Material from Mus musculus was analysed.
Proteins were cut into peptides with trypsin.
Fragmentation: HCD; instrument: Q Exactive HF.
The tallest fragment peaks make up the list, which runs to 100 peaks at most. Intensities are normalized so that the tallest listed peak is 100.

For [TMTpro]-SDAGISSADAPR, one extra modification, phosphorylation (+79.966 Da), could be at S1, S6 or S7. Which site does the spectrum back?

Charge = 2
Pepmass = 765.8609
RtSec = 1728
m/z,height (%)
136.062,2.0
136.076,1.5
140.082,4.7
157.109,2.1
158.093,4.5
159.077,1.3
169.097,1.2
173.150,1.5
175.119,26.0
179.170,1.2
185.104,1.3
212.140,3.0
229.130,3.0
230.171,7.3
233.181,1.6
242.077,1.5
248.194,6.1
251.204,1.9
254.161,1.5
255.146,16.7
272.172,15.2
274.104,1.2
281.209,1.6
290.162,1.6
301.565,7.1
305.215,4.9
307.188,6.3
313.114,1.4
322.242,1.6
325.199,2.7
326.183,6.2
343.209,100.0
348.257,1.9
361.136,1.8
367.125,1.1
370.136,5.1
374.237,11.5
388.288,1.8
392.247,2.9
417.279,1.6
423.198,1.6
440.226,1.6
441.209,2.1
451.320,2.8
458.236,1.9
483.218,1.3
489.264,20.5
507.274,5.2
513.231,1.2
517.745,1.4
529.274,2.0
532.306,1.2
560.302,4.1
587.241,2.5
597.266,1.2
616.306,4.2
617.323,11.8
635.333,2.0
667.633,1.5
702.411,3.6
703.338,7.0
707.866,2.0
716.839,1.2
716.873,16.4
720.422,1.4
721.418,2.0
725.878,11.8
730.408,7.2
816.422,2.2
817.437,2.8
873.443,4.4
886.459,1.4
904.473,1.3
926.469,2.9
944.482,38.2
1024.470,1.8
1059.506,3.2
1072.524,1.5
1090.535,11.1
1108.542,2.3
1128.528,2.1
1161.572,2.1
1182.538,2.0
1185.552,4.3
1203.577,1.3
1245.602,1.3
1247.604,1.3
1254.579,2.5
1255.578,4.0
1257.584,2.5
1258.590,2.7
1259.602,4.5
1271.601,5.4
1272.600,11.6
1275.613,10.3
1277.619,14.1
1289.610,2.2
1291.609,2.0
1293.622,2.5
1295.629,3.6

The position is S1, as in [TMTpro]-S[Phospho]DAGISSADAPR. ion(s): y7 at 703.338, y9 at 873.443 and y10 at 944.482 | fits: S1 | does not fit: S6. Judged by y7 at 703.338, y9 at 873.443 and y10 at 944.482, the fit is to S1 and not to S7.

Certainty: very high, 99%
Fragment ions: 157.109 [y1-H2O], 158.093 [y1-NH3], 159.077 [SA internal], 169.097 [AP internal], 175.119 [y1], 254.161 [y2-H2O], 255.146 [y2-NH3], 272.172 [y2], 274.104 [SAD internal], 305.215 [whole tag], 325.199 [y3-H2O], 326.183 [y3-NH3], 343.209 [y3], 361.136 [SSAD internal], 440.226 [y4-H2O], 441.209 [y4-NH3], 458.236 [y4], 489.264 [b2-H3PO4], 529.274 [y5], 560.302 [b3-H3PO4], 587.241 [b2], 616.306 [y6], 617.323 [b4-H3PO4], 703.338 [y7], 716.873 [precursor-H3PO4(2+)], 730.408 [b5-H3PO4], 816.422 [y8], 817.437 [b6-H3PO4], 873.443 [y9], 904.473 [b7-H3PO4], 926.469 [y10-H2O], 944.482 [y10], 1059.506 [y11], 1090.535 [b9-H3PO4], 1161.572 [b10-H3PO4]